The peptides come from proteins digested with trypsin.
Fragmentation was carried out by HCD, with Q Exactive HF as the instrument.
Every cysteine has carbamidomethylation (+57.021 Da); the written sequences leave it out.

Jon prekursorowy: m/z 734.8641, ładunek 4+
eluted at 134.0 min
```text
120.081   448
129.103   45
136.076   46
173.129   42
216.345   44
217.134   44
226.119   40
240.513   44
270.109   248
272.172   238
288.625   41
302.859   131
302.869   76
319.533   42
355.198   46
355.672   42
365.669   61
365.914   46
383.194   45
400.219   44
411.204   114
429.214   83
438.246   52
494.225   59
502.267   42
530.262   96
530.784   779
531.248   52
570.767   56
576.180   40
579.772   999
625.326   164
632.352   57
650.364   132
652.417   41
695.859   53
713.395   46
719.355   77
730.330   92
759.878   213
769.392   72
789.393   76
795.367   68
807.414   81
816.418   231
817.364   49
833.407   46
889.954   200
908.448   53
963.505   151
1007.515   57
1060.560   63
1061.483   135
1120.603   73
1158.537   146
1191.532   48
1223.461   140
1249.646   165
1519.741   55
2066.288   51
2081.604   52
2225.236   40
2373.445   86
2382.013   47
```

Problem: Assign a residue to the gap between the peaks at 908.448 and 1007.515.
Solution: Gap: 99.067 | Match: valine (V) | Residue mass: 99.068

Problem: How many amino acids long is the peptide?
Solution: Its length is 26 residues.

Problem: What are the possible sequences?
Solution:
1. GIKDDEHIVLEPGDLFPPFSPPPS[+79.9663]PR [90%]
2. GIKDDEHIVLEPGDLFPPFS[+79.9663]PPPSPR [5%]

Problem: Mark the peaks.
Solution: 120.081 is imm. F; 270.109 is int. PGD; 272.172 is y2; 365.669 is y6(2+); 383.194 is int. PGDL; 429.214 is int. PPFS; 438.246 is y4-H3PO4; 530.262 is int. PGDLF; 530.784 is y10-H3PO4(2+); 531.248 is y9(2+); 570.767 is y10-H2O(2+); 579.772 is y10(2+); 625.326 is b11(2+); 632.352 is y6-H3PO4; 730.330 is y6; 759.878 is b14(2+); 795.367 is b7; 807.414 is b15-H2O(2+); 816.418 is b15(2+); 817.364 is y7; 889.954 is b16(2+); 908.448 is b8; 963.505 is y9-H3PO4; 1007.515 is b9; 1060.560 is y10-H3PO4; 1061.483 is y9; 1120.603 is b10; 1158.537 is y10; 1249.646 is b11

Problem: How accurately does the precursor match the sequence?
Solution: The computed m/z is 734.8612; the error is therefore +3.9 ppm.

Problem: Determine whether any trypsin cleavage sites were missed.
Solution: 1 missed, following K3.

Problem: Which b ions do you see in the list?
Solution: b7, b8, b9, b10, b11, b14, b15 and b16.

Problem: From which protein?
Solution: Transmembrane protein 94 (TMEM94, Q12767), residues 202 to 227.